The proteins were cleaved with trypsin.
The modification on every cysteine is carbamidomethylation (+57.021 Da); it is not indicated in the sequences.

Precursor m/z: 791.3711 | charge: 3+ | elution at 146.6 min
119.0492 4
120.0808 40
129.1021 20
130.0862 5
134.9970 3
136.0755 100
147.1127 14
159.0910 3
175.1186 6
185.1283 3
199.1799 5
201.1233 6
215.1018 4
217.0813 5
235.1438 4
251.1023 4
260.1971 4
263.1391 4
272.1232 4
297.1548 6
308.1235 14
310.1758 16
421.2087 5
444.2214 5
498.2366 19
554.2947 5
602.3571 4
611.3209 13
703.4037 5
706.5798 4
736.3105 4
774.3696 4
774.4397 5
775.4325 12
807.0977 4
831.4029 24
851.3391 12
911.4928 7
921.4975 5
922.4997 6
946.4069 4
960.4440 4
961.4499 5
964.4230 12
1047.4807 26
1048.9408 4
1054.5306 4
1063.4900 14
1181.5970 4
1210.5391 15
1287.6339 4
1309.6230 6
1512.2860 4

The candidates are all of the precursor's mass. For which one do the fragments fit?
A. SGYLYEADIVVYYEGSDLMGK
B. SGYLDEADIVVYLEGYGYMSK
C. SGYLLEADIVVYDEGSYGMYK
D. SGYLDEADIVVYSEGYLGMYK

Which one? D, SGYLDEADIVVYSEGYLGMYK. Number of matched b and y ions: 3 for A, 10 for B, 5 for C and 15 for D.

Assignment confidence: near certain, 99%
Fragment assignments: 147.1127 (y1), 310.1758 (y2), 498.2366 (y4), 611.3209 (y5), 831.4029 (y7), 960.4440 (y8), 1047.4807 (y9), 1210.5391 (y10), 1309.6230 (y11), 308.1235 (b3), 421.2087 (b4), 736.3105 (b7), 851.3391 (b8), 964.4230 (b9), 1063.4900 (b10), 129.1021 (y1-H2O), 130.0862 (y1-NH3), 946.4069 (b9-H2O), 217.0813 (internal SE), 235.1438 (internal VY-CO), 251.1023 (internal YS), 263.1391 (internal VY), 136.0755 (imm Y), 961.4499 (y8+i)